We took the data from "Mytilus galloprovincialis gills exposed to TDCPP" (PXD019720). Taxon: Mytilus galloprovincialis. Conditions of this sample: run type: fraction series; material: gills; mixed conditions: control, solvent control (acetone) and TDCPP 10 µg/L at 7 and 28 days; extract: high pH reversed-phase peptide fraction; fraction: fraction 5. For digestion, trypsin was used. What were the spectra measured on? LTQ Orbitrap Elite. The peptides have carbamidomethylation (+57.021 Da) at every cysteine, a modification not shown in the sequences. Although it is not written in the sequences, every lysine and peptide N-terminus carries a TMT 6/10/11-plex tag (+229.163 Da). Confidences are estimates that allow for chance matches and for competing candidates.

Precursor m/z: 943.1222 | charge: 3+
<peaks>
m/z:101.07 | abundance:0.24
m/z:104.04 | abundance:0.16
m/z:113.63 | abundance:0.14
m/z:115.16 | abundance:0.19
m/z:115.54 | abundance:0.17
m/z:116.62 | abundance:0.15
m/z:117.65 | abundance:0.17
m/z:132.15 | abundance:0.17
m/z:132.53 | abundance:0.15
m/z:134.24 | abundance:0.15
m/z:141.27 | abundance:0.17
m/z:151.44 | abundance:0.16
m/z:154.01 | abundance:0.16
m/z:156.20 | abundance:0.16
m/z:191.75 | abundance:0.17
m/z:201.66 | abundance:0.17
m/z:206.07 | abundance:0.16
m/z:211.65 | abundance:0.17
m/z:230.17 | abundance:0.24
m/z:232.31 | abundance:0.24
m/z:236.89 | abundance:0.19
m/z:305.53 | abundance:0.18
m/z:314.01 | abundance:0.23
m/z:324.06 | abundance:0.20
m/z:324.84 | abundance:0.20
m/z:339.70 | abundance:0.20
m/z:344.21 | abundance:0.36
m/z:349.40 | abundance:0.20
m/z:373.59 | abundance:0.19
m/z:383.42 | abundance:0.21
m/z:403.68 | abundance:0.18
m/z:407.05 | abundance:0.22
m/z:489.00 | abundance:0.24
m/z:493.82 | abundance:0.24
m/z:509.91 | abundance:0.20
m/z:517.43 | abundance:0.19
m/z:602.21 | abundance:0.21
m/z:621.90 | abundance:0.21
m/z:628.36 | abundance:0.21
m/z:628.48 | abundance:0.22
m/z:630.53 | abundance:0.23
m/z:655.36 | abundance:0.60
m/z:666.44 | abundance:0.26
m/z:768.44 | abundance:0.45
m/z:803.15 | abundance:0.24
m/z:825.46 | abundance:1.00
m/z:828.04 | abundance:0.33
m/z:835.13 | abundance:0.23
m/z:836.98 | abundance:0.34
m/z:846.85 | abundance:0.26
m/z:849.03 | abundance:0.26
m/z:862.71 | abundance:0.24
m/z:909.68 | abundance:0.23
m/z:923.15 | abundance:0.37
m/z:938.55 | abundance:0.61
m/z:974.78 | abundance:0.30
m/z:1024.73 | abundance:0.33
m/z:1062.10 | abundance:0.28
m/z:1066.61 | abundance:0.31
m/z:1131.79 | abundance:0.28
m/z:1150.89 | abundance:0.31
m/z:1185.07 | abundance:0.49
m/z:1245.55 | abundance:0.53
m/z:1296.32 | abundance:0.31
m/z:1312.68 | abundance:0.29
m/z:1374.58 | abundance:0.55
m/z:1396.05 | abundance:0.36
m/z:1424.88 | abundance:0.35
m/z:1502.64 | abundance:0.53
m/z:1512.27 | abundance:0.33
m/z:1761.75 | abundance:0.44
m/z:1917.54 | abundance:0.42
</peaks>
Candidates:
1. NPVDIGIQCVQEMSEHEINTER - probable
Calculated mass: 2826.3479 Da; Precursor error: -1.1 ppm; Explained intensity: 30%; Cleavages seen: 9 of 21; Species: Mytilus galloprovincialis
Assigned peaks: y_10 at 1245.55; y_11 at 1374.58; y_12 at 1502.64; y_14 at 1761.75; b_1 at 344.21; b_4 at 655.36; b_5 at 768.44; b_6 at 825.46; b_7 at 938.55; b_8 at 1066.61; immonium Q at 101.07; intact tag at 230.17